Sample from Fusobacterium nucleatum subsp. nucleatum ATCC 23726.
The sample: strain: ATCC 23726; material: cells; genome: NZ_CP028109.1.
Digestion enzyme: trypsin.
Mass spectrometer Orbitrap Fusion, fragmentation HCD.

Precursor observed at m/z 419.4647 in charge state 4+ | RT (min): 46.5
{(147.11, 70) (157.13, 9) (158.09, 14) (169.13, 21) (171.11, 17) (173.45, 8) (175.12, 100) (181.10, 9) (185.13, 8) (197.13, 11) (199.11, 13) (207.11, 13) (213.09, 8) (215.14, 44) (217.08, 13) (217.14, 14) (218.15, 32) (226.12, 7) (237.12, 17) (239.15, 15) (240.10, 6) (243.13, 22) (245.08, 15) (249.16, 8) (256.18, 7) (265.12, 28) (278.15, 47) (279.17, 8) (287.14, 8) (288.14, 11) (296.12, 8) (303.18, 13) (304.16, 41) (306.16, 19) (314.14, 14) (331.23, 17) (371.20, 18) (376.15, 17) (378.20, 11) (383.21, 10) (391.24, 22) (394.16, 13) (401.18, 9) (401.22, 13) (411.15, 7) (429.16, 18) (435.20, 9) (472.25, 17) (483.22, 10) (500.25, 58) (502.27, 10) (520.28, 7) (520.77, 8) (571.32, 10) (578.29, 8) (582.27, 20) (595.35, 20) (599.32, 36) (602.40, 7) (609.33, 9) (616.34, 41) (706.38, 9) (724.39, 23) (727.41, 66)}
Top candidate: VRDEVKPTDDELMK
Certainty: confident, 99%
Modifications: none; Molecular formula: C70H119N19O26S; Mass error: +0.2 ppm; Explained intensity: 38%; Backbone bonds with an ion: 10 of 13; Protein's organism: Fusobacterium nucleatum; Neutral mass: 1673.830 Da; Order taken from the database: V1-R2, P7-D9
Peak labels: 147.11 = y1 | 239.15 = b2-NH3 | 256.18 = b2 | 278.15 = y2 | 296.12 = PTD-H2O internal | 314.14 = PTD internal | 371.20 = b3 | 391.24 = y3 | 401.18 = RDE internal | 429.16 = PTDD internal | 472.25 = a4 | 483.22 = b4-NH3 | 500.25 = b4 | 502.27 = y4-H2O | 520.28 = y4 | 520.77 = b9++ | 571.32 = a5 | 578.29 = b10++ | 599.32 = b5 | 727.41 = b6